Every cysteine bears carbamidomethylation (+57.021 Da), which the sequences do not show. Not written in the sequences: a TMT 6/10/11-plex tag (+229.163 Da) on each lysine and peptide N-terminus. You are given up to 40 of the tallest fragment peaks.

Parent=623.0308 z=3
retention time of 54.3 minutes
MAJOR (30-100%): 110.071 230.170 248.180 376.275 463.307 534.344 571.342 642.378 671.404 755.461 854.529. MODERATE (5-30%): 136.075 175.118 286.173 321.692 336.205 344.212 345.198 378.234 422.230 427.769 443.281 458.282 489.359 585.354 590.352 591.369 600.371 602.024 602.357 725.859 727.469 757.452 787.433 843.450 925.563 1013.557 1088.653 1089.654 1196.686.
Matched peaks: imm. H at 110.071; tag ion at 230.170; y4++ at 336.205; b1 at 344.212; y1 at 376.275; y6++ at 422.230; b2 at 443.281; y2 at 463.307; y3 at 534.344; b3 at 571.342; b4 at 642.378; y4 at 671.404; a5 at 727.469; b5 at 755.461; y6 at 843.450; b6 at 854.529; b7 at 925.563; y8 at 1013.557; b10 at 1196.686
Top candidate: NVQALVAVGDHASK (confidence 99%)
Modifications: only the fixed ones
Elemental formula: C76[13C]8H141N21[15N]2O24
Theoretical neutral mass: 1866.0729 Da
Precursor error: -1.2 ppm
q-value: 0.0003
Observed mass: 1866.071 Da
Specificity: one end was not made by the enzyme

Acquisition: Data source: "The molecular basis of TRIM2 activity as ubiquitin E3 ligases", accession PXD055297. The study covers Homo sapiens and Mus musculus. Experimental condition: method: TMT isobaric labelling, high pH reversed-phase fractionation, nanoLC-MS/MS DDA; fraction: fraction 3. Protein cleavage by trypsin. MS/MS fragmentation: HCD.